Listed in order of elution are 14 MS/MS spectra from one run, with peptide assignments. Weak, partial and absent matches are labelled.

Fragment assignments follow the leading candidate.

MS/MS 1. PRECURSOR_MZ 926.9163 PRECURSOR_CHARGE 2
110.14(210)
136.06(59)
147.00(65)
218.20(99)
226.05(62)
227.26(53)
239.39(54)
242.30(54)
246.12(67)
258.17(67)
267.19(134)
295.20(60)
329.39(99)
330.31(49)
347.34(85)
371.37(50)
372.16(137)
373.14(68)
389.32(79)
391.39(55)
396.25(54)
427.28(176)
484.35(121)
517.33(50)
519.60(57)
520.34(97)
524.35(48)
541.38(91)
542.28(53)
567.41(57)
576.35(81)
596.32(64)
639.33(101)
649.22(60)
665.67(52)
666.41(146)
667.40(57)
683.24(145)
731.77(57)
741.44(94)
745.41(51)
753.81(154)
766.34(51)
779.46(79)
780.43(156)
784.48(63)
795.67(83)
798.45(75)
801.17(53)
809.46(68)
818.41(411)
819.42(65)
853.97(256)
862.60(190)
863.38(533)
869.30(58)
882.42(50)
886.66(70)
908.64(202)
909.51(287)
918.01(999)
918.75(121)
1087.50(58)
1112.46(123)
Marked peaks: 918.01: p-H2O++, 818.41: b13++, 909.51: b7-NH3 or y8-H2O, 853.97: b14++, 110.14: imm. H, 427.28: b3, 1112.46: b9, 484.35: y4, 918.75: p-NH3++, 218.20: y2, 741.44: y6, 541.38: b4, 347.34: y3, 596.32: y5-NH3, 295.20: b2-NH3, 1087.50: y9, 766.34: b6, 524.35: b4-NH3
ID: (ac)-LRDNPQC(cam)ADQEHEAK, probability 85%
Theoretical neutral mass: 1851.8170 Da
Bonds covered: 8 of 14

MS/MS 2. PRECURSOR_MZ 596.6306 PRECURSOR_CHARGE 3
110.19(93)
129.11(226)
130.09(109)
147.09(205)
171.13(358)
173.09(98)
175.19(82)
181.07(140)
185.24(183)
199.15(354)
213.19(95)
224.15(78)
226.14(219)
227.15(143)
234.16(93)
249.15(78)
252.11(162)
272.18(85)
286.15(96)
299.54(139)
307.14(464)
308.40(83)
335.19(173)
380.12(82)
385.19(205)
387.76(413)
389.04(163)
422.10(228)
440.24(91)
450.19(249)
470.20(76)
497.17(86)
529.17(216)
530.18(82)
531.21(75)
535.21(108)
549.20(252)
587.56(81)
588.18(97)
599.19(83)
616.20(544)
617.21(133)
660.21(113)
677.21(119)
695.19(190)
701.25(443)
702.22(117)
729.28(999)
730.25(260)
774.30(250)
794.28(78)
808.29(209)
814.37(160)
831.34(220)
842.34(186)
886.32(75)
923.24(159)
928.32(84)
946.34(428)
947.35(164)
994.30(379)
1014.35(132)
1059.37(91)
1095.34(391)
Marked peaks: 729.28: b6, 616.20: b5, 701.25: a6, 946.34: y9, 387.76: y7++, 730.25: b6 M+1, 549.20: y5, 774.30: y7, 450.19: y4, 129.11: a1 or y1-H2O, 831.34: y8, 529.17: b4, 147.09: y1, 842.34: b7, 335.19: y3, 947.35: y9 M+1, 814.37: a7 or y8-NH3, 617.21: b5 M+1, 1014.35: b9, 677.21: y6, 660.21: y6-NH3, 588.18: a5, 286.15: b2, 234.16: y2, 1059.37: y10, 928.32: y9-H2O, 599.19: b5-NH3, 470.20: b8-H2O++
ID: RENESLLN(deam)GPQVDTSK, probability 99%
Theoretical neutral mass: 1786.8697 Da
Bonds covered: 13 of 15

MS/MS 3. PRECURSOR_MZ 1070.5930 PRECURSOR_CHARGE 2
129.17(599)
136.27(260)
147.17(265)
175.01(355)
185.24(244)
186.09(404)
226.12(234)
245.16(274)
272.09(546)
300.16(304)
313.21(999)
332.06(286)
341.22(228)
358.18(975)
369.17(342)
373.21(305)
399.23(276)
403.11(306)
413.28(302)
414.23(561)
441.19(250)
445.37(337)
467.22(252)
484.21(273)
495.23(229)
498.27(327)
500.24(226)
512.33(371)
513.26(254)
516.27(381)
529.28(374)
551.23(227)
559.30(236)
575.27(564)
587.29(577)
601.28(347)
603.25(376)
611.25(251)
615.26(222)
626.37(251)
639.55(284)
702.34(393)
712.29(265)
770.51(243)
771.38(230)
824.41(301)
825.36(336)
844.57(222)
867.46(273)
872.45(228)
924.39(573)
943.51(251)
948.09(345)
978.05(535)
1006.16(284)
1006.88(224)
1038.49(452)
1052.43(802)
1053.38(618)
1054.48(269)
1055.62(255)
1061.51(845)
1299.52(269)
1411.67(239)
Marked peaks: 358.18: y3, 1061.51: p-H2O++, 129.17: y1-H2O, 587.29: y6, 978.05: y20++, 186.09: b2, 702.34: y7, 516.27: y5, 445.37: y4, 498.27: b5, 824.41: b8-NH3, 147.17: y1, 943.51: y10, 872.45: y9, 341.22: y3-NH3
ID: GKPSKPFVGVLSAGIN(deam)AASPNK, probability 98%
Theoretical neutral mass: 2139.1688 Da
Bonds covered: 10 of 21

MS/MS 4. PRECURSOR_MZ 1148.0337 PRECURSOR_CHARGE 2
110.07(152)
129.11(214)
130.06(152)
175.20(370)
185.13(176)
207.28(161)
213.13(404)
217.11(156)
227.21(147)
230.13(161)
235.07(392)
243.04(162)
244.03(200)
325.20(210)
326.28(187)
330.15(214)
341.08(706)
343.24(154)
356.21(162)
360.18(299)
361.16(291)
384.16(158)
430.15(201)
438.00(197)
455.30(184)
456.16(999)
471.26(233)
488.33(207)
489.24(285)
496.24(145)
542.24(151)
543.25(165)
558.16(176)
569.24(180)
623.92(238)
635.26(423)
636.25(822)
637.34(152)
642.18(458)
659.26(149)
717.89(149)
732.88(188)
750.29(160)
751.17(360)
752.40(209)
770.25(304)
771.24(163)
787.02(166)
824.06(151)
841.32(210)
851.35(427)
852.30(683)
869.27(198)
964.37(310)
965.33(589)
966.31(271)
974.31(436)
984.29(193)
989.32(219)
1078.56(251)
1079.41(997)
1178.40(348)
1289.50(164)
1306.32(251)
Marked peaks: 1079.41: y9, 974.31: y17++, 851.35: y7, 635.26: y5, 235.07: b2, 175.20: y1, 1178.40: y10, 964.37: y8, 360.18: y3, 471.26: y4-NH3, 989.32: b9, 330.15: b3-H2O, 488.33: y4, 750.29: y6, 217.11: b2-H2O, 542.24: b5-H2O
ID: FSLPDQDGEQVN(deam)LTDFQGQR, probability 60%; or FSLPDQDGEQVNLTDFQ(deam)GQR, probability 20%; or FSLPDQDGEQVNLTDFQGQ(deam)R, probability 15%
The peaks do not settle the modification site.

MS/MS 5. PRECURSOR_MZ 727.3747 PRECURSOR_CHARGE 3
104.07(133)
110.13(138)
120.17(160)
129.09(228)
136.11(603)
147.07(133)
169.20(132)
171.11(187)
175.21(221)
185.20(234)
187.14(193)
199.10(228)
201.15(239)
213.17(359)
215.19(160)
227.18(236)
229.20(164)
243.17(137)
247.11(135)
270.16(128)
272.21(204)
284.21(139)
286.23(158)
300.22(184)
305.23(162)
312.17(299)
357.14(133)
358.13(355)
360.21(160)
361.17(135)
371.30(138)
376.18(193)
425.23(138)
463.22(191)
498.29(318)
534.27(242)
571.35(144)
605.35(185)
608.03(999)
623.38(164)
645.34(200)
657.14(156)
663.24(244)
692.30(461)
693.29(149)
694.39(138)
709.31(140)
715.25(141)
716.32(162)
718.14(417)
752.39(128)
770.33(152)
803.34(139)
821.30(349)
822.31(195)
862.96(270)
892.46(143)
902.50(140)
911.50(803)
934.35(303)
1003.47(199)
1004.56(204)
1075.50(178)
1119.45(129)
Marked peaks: 911.50: y16++, 358.13: b3, 498.29: y4, 862.96: y15++, 534.27: b5-H2O, 201.15: a2 or y3++, 175.21: y1, 645.34: y5, 1003.47: b18++, 229.20: b2, 120.17: imm. F, 657.14: y11++, 110.13: imm. H, 104.07: imm. M, 270.16: y2-H2O
ID: MPEPPDTVVLGC(cam)THFPLLR as its M+1 isotope, probability 60%

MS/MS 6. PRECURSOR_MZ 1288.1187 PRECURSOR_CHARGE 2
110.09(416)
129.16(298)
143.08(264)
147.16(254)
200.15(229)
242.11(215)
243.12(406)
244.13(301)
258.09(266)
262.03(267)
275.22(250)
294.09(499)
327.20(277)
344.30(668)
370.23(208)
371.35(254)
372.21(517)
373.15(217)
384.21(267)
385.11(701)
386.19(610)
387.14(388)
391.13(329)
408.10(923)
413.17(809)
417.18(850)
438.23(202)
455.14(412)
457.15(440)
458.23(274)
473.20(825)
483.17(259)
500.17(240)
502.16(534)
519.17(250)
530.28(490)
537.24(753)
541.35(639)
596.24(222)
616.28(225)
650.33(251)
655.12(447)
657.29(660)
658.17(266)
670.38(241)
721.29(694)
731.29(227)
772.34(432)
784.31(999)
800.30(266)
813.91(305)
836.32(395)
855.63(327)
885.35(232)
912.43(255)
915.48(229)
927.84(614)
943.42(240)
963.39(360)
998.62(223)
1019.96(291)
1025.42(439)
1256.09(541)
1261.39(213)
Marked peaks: 784.31: b7, 408.10: y3, 413.17: b4, 537.24: y4, 385.11: a4, 721.29: y6, 541.35: b5, 294.09: y2, 655.12: b6, 1025.42: b9, 110.09: imm. H, 243.12: b2, 836.32: y7, 963.39: b17++, 813.91: b14++, 129.16: y1-H2O, 1019.96: b18++, 912.43: b8, 147.16: y1, 650.33: y5, 519.17: y4-H2O
ID: C(pyrocam)VGIQNEQLVHHDIIDAIENM(ox)K, probability 70%

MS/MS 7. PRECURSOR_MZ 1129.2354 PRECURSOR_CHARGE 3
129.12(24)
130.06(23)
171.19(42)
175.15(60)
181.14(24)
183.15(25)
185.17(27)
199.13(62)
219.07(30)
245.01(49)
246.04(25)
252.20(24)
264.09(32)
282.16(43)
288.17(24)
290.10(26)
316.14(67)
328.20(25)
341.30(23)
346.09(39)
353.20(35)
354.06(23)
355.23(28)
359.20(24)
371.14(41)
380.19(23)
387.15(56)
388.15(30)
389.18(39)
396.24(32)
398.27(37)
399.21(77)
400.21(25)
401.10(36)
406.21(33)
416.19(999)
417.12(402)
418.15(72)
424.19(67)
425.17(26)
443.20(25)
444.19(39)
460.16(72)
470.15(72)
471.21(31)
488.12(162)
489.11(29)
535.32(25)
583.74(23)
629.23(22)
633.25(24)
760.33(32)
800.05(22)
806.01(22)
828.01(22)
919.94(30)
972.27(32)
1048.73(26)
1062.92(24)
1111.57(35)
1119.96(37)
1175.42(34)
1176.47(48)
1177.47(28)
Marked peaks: 416.19: y4, 488.12: b5, 470.15: b5-H2O, 199.13: b2, 175.15: y1, 346.09: b3, 471.21: b5-H2O M+1, 489.11: b5 M+1
ID: TPM(ox)AAPLC(cam)EEFIRPTLHDIPTGIYLDPGSR as its M+2 isotope, probability 90%
Theoretical neutral mass: 3382.6690 Da
Bonds covered: 5 of 29

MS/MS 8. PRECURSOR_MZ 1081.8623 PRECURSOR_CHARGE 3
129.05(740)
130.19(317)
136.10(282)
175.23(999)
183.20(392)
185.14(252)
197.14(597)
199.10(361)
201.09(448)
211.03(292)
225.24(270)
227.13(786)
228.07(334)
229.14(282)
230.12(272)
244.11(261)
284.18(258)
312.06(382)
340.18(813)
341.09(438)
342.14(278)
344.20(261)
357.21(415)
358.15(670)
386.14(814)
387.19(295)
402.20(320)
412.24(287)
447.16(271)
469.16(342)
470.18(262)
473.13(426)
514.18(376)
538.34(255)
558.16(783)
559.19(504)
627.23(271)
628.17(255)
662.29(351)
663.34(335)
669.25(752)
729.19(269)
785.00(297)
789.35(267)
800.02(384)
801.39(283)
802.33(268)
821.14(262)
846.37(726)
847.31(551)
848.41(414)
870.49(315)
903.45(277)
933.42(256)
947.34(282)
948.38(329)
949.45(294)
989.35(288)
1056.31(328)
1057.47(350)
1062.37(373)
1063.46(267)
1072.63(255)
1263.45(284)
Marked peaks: 175.23: y1, 386.14: y3, 358.15: b3, 201.09: a2, 514.18: y4, 1056.31: y8, 870.49: y7, 387.19: y3 M+1, 211.03: b2-H2O, 627.23: y5, 821.14: y20+++ or y13++
ID: EVEVKPTDQMC(cam)N(deam)GLPVM(ox)EIWGWIKPNR, probability 45%; or EVEVKPTDQMC(cam)NGLPVM(ox)EIWGWIKPNR as its M+1 isotope, probability 40%
The 1 Da shift has two readings: isotope or deamidation.

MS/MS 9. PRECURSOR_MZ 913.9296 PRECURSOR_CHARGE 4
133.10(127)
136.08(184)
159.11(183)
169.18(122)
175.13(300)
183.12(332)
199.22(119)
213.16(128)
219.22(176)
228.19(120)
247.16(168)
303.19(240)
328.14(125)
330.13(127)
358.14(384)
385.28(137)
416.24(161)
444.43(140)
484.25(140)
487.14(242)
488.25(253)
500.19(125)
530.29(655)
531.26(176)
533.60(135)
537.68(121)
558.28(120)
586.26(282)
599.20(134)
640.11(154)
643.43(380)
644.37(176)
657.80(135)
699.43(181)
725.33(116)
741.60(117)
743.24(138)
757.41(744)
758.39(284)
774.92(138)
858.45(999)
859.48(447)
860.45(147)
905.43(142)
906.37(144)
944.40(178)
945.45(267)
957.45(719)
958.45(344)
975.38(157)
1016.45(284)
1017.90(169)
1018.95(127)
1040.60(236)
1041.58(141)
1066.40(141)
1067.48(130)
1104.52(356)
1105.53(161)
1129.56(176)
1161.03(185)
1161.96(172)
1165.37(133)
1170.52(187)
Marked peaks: 858.45: y7, 757.41: y6, 957.45: y8, 530.29: y4, 859.48: y7 M+1, 643.43: y5, 1104.52: y9, 958.45: y8 M+1, 175.13: y1, 758.39: y6 M+1, 303.19: y2, 1161.03: b20-H2O++, 136.08: imm. Y, 159.11: imm. W, 944.40: b17++, 531.26: y4 M+1, 644.37: y5 M+1, 1017.90: b18++, 1105.53: y9 M+1, 416.24: y3, 906.37: b9, 1066.40: b10, 484.25: b5, 743.24: b8, 599.20: b6, 1165.37: b11, 169.18: a2, 725.33: b8-H2O
ID: VPTADDGSYC(cam)VLNWGNHFW(diox)SPIM(ox)VTNINIQR, probability 40%; or VPTADDGSYC(cam)VLNW(diox)GNHFWSPIM(ox)VTNINIQR, probability 40%
The peaks do not settle the modification site.

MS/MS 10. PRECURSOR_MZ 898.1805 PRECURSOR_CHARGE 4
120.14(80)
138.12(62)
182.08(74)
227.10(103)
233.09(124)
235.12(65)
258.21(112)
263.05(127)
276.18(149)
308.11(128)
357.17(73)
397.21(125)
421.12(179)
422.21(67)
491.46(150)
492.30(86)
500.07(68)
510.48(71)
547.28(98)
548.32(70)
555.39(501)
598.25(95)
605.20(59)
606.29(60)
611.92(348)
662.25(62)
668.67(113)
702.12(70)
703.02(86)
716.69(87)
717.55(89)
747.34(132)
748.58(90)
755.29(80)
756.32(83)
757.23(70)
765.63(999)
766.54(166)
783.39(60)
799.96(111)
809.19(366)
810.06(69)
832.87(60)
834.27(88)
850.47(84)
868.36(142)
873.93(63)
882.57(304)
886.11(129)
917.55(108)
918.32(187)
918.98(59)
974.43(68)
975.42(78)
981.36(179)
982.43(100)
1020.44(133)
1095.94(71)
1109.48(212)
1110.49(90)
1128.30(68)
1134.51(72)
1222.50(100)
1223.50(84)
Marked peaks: 765.63: y14++, 555.39: b9++, 809.19: y15++, 611.92: b10++, 1109.48: b9, 981.36: b8, 491.46: b8++, 276.18: y2, 868.36: b7, 1020.44: y9, 747.34: y6, 263.05: b2, 799.96: y15-H2O++, 1222.50: b10, 547.28: y4, 1110.49: b9 M+1, 1223.50: b10 M+1, 755.29: b6, 235.12: a2
ID: DM(ox)IQNHLLQILC(cam)MIAM(diox)SPPSDLSADSIRDEK, probability 60%; or DM(ox)IQNHLLQILC(cam)M(diox)IAMSPPSDLSADSIRDEK, probability 25%
The peaks do not settle the modification site.

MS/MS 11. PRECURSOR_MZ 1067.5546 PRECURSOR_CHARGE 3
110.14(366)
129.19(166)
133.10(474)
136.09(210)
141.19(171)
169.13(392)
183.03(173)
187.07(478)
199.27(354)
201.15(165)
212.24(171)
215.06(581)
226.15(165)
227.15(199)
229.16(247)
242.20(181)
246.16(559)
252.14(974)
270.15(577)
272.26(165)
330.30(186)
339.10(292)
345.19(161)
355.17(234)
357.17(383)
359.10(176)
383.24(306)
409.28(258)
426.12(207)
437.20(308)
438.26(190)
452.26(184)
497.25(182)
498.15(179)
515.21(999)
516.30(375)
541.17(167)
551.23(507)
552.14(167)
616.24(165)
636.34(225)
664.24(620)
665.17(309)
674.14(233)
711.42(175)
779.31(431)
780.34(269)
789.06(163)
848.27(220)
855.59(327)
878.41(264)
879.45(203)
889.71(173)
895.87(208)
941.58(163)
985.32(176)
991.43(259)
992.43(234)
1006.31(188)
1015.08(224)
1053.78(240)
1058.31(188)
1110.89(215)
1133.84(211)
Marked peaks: none made
ID: unknown

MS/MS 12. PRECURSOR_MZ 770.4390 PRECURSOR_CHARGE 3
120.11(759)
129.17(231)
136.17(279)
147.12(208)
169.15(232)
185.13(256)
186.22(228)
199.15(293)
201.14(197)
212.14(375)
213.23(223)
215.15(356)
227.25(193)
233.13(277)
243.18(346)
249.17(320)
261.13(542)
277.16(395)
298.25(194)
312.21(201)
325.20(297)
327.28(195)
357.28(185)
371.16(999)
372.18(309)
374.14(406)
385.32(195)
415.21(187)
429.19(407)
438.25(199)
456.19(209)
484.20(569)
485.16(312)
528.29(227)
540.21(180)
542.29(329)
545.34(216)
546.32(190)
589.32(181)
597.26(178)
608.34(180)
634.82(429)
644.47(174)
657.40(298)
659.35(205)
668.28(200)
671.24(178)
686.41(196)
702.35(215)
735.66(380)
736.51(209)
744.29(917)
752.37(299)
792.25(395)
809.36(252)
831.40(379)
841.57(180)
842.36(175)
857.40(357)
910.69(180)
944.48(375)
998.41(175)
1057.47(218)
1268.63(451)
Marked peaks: 744.29: b7, 261.13: b2, 1268.63: y11, 634.82: y11++, 374.14: b3, 831.40: y7, 944.48: y8, 857.40: b8, 542.29: b5, 136.17: imm. Y, 233.13: a2, 1057.47: y9, 702.35: y6, 147.12: y1, 589.32: y5
ID: (+26)-YALPASDIIAPNLIELEILSK, probability 80%

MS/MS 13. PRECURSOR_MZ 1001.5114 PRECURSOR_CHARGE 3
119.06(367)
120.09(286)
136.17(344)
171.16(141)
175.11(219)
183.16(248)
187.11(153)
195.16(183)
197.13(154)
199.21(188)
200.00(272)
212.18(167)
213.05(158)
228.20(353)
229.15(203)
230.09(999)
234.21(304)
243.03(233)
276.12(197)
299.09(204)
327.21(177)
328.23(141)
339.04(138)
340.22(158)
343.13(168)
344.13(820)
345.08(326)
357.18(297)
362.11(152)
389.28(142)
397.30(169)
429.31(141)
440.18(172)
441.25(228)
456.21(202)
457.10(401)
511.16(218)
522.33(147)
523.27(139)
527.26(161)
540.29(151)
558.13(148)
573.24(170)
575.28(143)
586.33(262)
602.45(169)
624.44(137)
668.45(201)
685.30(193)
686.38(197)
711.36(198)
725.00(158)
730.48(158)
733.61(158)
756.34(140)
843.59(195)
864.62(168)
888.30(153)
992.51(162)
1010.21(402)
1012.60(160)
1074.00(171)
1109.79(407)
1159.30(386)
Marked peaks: 230.09: b2, 344.13: b3, 1109.79: y19++, 1010.21: y17++, 457.10: b4, 1159.30: y20++, 136.17: imm. Y, 234.21: y2, 120.09: imm. F, 586.33: b5, 711.36: y6, 685.30: b6, 440.18: b4-NH3, 864.62: y15++, 212.18: b2-H2O, 992.51: y9, 733.61: y13++, 362.11: y3, 624.44: y5
ID: TQNLEVVAQ(deam)YQFDFGLRPAISYVQSK, probability 35%; or TQNLEVVAQYQ(deam)FDFGLRPAISYVQSK, probability 25%; or TQNLEVVAQYQFDFGLRPAISYVQSK as its M+1 isotope, probability 25%

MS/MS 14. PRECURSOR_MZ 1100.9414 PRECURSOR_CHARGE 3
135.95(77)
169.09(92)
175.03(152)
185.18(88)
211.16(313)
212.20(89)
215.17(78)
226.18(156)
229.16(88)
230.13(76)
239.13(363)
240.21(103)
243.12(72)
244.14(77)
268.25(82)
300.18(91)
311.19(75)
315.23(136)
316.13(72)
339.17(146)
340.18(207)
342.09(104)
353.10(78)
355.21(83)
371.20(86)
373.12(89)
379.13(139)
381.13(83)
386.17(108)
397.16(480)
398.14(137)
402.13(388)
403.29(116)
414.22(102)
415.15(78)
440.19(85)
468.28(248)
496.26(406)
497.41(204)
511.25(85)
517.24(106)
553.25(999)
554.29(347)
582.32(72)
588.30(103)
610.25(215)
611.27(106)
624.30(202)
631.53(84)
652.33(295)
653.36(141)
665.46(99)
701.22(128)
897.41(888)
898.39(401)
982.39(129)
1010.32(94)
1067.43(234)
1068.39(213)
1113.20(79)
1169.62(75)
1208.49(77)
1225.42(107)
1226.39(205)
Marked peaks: 553.25: b6, 897.41: y9, 397.16: b4, 496.26: b5, 898.39: y9 M+1, 402.13: y4, 239.13: b2, 554.29: b6 M+1, 211.16: a2, 652.33: b7, 468.28: a5, 1067.43: y11 or b22++, 340.18: b3, 624.30: a7, 175.03: y1, 653.36: b7 M+1, 379.13: b4-H2O, 398.14: b4 M+1, 701.22: y7, 403.29: y4 M+1, 517.24: y5, 588.30: y6, 1208.49: y13-NH3
ID: (+26)-IVTGVGVPQITAVSDAVEALEGTGIPVIADGGIR, probability 40%

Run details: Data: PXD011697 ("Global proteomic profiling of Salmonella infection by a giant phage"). organism=Salmonella phage SPN3US. Experimental condition: material: cells; medium: M9CA medium with glucose. The enzyme used for digestion was trypsin. Source instrument: Orbitrap Fusion Lumos. Fragments were measured at unit resolution, so match them within 0.5 m/z.